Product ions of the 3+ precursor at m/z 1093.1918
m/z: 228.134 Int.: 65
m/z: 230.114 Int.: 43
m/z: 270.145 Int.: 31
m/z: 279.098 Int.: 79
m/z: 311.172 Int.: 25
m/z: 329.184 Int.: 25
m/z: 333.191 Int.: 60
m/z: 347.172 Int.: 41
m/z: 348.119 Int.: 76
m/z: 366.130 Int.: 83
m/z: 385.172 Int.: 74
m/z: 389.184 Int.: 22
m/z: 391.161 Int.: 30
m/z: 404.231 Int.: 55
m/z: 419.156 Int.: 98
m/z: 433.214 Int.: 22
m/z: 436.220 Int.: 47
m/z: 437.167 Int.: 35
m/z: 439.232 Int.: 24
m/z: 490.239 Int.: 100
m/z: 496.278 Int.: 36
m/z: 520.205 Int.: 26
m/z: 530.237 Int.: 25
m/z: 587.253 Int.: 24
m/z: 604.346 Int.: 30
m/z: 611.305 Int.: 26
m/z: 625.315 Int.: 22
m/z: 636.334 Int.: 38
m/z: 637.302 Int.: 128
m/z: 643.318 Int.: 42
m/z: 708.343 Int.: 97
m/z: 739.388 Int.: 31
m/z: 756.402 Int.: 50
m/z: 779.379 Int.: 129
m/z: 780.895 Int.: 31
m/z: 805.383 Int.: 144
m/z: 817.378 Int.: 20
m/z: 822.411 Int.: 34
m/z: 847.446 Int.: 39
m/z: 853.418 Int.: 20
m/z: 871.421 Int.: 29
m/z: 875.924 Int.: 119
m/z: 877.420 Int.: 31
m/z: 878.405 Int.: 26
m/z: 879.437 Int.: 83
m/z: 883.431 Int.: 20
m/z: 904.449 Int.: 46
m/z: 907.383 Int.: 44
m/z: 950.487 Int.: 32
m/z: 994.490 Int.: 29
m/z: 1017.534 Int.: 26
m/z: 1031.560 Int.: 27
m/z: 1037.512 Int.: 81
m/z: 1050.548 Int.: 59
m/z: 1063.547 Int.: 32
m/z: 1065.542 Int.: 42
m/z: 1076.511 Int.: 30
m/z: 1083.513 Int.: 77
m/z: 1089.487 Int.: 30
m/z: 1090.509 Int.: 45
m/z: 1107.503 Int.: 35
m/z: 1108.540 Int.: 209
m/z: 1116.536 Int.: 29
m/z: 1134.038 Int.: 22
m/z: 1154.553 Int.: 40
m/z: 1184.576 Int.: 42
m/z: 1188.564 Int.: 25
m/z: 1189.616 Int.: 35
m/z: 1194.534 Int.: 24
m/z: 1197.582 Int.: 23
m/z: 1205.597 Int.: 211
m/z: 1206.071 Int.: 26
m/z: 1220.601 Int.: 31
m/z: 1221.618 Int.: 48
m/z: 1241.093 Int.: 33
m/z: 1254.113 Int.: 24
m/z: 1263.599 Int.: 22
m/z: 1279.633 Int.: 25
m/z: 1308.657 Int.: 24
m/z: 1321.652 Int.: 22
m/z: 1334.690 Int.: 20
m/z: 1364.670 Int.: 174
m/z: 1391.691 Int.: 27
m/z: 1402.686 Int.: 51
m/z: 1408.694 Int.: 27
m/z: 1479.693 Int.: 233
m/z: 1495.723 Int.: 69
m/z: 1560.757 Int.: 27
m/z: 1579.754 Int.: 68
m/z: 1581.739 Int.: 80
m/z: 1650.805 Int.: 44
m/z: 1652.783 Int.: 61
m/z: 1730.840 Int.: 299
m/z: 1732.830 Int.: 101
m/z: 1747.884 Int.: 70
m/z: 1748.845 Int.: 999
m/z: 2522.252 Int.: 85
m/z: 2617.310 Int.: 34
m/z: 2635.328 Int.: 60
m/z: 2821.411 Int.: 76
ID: M(+15.99)SGDLSSNVTVSVTSSTISSNVASK(+43.01)AAFGGSGGR
Certainty: 40%
Observed mass: 3276.554 Da
Ions assigned:
433.214	y5
490.239	y6
520.205	b5
637.302	y7
708.343	y8
779.379	y9
907.383	b9
950.487	y10
1037.512	y11
1089.487	b11-H2O
1107.503	b11
1108.540	y12
1189.616	y13-H2O
1194.534	b12
1241.093	b25-H2O(2+)
1321.652	y14
1391.691	y15-NH3
1408.694	y15
1495.723	y16

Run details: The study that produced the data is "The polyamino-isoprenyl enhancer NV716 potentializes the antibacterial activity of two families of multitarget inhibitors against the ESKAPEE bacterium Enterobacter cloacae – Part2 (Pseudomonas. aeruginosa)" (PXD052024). Sample source (organism): Pseudomonas aeruginosa BWHPSA046. The sample: strain: PAO1; material: total cell lysate; extract: streptavidin enrichment of desthiobiotin-clicked proteins. The protease here was trypsin. Instrument used: Q Exactive Plus. Peaks come from MaxQuant's processed lists, in which most multiply charged fragments are given as 1+.